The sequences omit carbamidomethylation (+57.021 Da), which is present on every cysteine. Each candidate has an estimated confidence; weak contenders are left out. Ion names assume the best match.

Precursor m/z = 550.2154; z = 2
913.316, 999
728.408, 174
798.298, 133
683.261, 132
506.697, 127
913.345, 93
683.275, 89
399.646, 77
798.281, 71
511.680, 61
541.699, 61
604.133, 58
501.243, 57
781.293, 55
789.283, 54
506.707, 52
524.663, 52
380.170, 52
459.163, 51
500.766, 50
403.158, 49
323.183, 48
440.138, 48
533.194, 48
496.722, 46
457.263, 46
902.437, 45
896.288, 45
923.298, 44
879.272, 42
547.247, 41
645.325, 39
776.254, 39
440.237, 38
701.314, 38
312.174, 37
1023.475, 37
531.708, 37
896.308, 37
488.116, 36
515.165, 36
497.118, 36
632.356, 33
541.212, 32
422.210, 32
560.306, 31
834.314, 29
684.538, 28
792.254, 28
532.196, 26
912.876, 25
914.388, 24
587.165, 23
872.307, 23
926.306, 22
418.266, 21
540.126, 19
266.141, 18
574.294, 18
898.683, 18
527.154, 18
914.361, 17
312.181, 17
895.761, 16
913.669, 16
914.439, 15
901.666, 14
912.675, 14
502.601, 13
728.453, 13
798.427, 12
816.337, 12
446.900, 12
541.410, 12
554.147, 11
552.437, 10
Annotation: y2 = 312.181, y3 = 440.237, y4 = 683.261, y5 = 798.298, y5^2 = 399.646, y6 = 913.316, y7^2 = 506.697, y6-NH3 = 896.288, p-H2O^2 = 541.212, p-NH3^2 = 541.699
What it could be:
1. SVDDY(+79.97)QHR, probability 99%
PTMs: phosphorylation on Y5 | Molecular formula: C42H63N14O19P | Calculated mass: 1098.4132 Da | Matched intensity: 41% | Backbone bonds with an ion: 6 of 7 | Protein: Centrosomal protein of 135 kDa (CEP135, Q66GS9) | Organism: Homo sapiens

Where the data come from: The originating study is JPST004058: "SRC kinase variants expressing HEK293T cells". The origin of the sample is Homo sapiens. Protease for the digest: trypsin.